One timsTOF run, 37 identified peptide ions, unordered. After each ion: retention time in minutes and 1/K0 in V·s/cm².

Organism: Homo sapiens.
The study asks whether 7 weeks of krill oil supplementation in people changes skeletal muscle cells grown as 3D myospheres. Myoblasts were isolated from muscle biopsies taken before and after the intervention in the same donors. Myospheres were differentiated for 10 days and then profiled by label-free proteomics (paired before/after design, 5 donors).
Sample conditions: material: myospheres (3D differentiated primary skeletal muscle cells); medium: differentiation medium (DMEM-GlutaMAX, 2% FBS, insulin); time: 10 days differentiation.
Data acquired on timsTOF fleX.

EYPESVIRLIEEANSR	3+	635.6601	35.2	0.866
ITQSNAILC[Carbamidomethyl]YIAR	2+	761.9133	33.0	1.006
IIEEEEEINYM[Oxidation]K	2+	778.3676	11.5	0.970
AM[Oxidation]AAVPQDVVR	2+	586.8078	15.9	0.872
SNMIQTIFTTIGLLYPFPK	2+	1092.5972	42.2	1.241
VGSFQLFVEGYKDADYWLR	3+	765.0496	41.0	0.942
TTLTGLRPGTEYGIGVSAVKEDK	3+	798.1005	23.8	1.039
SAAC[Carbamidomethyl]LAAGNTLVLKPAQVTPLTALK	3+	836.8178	33.4	1.053
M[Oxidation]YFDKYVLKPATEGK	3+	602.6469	21.0	0.868
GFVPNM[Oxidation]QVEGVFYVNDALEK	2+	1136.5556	35.4	1.212
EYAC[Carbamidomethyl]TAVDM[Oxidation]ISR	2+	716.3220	19.1	0.952
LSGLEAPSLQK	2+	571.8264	20.8	0.872
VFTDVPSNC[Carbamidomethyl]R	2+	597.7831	15.2	0.864
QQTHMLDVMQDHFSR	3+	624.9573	22.8	0.866
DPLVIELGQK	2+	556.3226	29.7	0.870
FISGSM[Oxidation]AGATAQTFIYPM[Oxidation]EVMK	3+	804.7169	33.7	0.988
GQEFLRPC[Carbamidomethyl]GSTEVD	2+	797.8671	20.7	0.979
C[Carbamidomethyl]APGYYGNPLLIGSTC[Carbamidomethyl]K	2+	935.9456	30.8	1.095
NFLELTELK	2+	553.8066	33.9	0.864
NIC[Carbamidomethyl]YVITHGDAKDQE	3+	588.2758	19.1	0.859
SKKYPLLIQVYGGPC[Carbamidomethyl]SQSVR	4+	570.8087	26.0	0.860
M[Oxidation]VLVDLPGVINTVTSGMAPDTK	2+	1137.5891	41.8	1.245
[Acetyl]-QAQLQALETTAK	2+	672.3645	21.7	0.938
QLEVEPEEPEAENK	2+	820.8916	17.0	1.004
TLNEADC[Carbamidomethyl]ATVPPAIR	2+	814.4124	22.2	1.011
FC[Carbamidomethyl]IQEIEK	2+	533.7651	24.5	0.878
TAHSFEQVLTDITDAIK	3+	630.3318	41.5	0.860
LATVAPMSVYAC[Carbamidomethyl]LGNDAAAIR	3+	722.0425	36.6	0.947
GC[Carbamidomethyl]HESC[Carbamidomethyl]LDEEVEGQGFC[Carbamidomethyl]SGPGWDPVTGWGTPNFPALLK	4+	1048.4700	41.1	0.912
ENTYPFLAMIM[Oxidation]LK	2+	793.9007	41.8	1.030
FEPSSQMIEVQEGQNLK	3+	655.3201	26.0	0.868
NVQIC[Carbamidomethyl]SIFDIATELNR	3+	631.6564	41.9	0.858
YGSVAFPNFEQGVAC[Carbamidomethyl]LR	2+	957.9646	35.5	1.113
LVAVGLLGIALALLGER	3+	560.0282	42.2	0.912
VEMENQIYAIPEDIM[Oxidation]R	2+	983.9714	32.3	1.129
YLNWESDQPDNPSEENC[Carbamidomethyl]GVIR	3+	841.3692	27.7	0.901
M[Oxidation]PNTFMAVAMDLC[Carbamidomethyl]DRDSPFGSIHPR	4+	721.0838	37.0	0.941